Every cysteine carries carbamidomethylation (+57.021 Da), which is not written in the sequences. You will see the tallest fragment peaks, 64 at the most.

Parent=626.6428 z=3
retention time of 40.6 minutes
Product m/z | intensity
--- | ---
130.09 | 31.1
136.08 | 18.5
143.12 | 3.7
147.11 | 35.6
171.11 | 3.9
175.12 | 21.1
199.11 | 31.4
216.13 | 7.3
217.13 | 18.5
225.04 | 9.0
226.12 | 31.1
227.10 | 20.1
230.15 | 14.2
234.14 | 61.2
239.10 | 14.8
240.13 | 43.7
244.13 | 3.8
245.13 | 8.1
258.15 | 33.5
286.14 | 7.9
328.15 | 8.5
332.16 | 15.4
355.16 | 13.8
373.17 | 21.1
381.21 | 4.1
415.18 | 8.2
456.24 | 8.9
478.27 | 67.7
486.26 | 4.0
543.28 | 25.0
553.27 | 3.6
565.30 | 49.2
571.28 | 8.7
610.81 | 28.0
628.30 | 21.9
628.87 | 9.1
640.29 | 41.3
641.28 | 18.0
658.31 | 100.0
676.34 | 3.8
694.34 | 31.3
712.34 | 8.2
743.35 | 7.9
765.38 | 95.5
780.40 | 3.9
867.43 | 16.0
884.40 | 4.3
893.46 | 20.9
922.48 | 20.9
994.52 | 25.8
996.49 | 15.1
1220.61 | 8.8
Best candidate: N(+0.98)GLEKDPETKAESPFSK, probability 0.99
Modified residues: deamidation on N1
Elemental formula: C81H128N20O31
Calculated monoisotopic mass: 1876.9054 Da
Intensity explained: 77%
Backbone bonds with an ion: 13 of 16
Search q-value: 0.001
Precursor neutral mass: 1876.907 Da
Peak labels:
- 130.09: y1-17
- 143.12: internal-GL-28
- 147.11: y1
- 171.11: internal-GL
- 199.11: internal-PE-28
- 216.13: y2-18
- 217.13: internal-PF-28
- 227.10: internal-PE
- 230.15: internal-TK
- 234.14: y2
- 244.13: internal-KD
- 245.13: internal-PF
- 258.15: a3
- 286.14: b3
- 328.15: internal-PET
- 332.16: internal-SPF
- 355.16: internal-EKD-18
- 373.17: internal-EKD
- 381.21: y3
- 415.18: b4
- 478.27: y4
- 486.26: internal-LEKD
- 543.28: b5
- 553.27: y10-18^2
- 565.30: y5
- 610.81: y11^2
- 640.29: b6-18
- 641.28: b6-17
- 658.31: b6
- 676.34: y6-18
- 694.34: y6
- 765.38: y7
- 884.40: b8
- 893.46: y8
- 994.52: y9
- 1220.61: y11

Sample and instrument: Sample origin: Arabidopsis thaliana. Experimental condition: strain: Col-0; material: roots; treatment: naphthyl acetic acid; dose: 5 µM; time: 3 days after treatment (17 days growth); medium: 0.3x Murashige and Skoog, 1% sucrose, liquid; extract: anti-GFP co-immunoprecipitation of crosslinked microsomes. The protein sample was treated with trypsin for digestion. Mass spectrometer: Q Exactive.